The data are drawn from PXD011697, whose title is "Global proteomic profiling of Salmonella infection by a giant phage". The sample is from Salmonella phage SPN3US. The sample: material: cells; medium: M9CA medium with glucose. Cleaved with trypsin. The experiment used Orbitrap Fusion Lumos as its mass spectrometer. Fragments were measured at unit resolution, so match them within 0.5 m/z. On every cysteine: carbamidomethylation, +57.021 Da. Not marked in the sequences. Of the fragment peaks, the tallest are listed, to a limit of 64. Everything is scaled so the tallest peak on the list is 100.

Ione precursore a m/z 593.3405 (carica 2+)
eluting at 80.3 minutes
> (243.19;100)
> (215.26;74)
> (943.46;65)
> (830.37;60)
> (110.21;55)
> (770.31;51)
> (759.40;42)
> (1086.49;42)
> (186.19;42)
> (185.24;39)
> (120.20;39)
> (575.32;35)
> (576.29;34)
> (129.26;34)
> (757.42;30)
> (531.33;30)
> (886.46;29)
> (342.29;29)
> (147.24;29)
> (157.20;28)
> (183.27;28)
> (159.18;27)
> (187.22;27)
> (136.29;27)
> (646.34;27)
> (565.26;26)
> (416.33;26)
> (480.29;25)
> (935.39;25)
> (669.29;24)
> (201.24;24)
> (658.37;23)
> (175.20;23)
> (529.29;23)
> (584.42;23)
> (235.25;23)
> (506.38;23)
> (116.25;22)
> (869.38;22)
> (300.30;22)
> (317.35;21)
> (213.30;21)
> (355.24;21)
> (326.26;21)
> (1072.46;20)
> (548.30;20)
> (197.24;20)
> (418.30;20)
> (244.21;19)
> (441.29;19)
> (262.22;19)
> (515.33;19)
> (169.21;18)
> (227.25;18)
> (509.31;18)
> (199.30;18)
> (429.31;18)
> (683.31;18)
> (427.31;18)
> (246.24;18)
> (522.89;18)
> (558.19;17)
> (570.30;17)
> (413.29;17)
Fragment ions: y1 at 147.24; a2 at 215.26; b2 at 243.19; y2 at 246.24; y4 at 418.30; b4 at 427.31; y5 at 531.33; parent-H2O++ at 584.42; y6 at 646.34; y7 at 759.40; y8 at 830.37; y9 at 943.46; y10 at 1072.46
Candidates, best first:
1. IEIALDLGDVK 99%
PTMs: none
Elemental formula: C53H92N12O18
Share of listed intensity explained: 29%
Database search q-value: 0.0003
Residues whose order the peaks leave open: G8-D9